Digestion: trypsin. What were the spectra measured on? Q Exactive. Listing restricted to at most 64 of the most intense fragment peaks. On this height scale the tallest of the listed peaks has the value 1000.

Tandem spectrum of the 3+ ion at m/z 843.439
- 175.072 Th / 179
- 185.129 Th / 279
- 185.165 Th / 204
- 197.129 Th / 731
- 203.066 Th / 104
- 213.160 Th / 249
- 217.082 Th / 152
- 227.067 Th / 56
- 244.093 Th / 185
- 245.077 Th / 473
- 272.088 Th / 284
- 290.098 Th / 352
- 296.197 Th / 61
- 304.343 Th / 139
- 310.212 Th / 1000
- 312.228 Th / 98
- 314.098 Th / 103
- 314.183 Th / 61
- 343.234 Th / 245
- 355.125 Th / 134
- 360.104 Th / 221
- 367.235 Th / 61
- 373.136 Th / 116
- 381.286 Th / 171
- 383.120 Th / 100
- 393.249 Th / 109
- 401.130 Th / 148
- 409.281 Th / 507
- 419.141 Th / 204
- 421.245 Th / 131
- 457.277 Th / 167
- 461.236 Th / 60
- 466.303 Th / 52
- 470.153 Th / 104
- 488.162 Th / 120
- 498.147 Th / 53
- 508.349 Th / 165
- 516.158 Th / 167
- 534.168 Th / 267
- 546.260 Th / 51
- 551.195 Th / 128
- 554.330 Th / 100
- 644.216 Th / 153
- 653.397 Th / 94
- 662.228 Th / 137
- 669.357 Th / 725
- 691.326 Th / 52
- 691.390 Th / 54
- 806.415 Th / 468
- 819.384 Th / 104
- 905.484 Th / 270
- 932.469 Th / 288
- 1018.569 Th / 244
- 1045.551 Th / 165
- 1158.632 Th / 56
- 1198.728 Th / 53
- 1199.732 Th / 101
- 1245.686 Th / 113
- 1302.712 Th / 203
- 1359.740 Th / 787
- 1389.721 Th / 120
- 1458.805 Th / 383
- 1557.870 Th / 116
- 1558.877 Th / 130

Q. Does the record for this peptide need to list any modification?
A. No modifications to list.

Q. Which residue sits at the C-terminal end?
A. Lysine (K).

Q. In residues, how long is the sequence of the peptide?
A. Residues: 25.

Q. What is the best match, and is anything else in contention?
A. SSDEDQPVIVVGGGGILVHPDNPVK (99%)

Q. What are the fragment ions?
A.
310.21 int PVI
1359.74 y14
197.13 int PV
669.36 y6
409.28 int PVIV
245.08 int DE
806.42 y7
1458.81 y15
290.10 b3
272.09 b3-H2O
905.48 y8
534.17 b5
213.16 int VI
343.23 y3
1018.57 y9
360.10 int DED
185.17 int VI-CO
419.14 b4
1302.71 y13
244.09 int DQ
175.07 b2
457.28 y4
516.16 b5-H2O
508.35 int PVIVV
644.22 b6-H2O
217.08 int DE-CO
401.13 b4-H2O
662.23 b6
355.13 int EDQ-H2O
1558.88 y16 iso1
488.16 int DEDQ
373.14 int EDQ
1557.87 y16
1245.69 y12
203.07 int SD
312.23 int VIV
227.07 int DE-H2O

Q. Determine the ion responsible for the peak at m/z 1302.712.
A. Ion: y13. m/z: 1302.712. Corresponds to the last 13 residues (GGGILVHPDNPVK), charge 1+.

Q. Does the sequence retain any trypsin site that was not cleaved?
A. No missed cleavages.

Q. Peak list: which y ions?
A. y3, y4, y6, y7, y8, y9, y12, y13, y14, y15 and y16.

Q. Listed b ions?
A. b2, b3, b4, b5 and b6.